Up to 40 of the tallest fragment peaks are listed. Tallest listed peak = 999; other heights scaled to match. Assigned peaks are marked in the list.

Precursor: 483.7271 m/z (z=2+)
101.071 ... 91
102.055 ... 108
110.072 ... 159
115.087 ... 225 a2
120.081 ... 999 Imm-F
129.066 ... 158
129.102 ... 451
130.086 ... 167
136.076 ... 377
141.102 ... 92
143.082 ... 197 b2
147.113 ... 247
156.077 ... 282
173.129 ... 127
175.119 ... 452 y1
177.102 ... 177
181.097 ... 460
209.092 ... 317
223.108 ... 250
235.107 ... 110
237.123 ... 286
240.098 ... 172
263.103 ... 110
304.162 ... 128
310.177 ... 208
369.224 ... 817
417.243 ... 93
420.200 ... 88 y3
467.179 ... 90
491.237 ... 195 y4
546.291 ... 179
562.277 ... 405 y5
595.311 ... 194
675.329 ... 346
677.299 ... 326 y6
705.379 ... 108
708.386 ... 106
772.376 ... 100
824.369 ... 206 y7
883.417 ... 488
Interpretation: AAFDAAMNR
Certainty: 0.99
Lower-ranked matches: none
Modifications: none | Precursor error: +0.8 ppm | Share of listed intensity explained: 31% | Neutral mass: 965.440 Da | Order not fixed by the main ion series: M7-N8

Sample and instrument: Digestion protease: trypsin. Fragmentation by HCD; spectra measured on Q Exactive HF.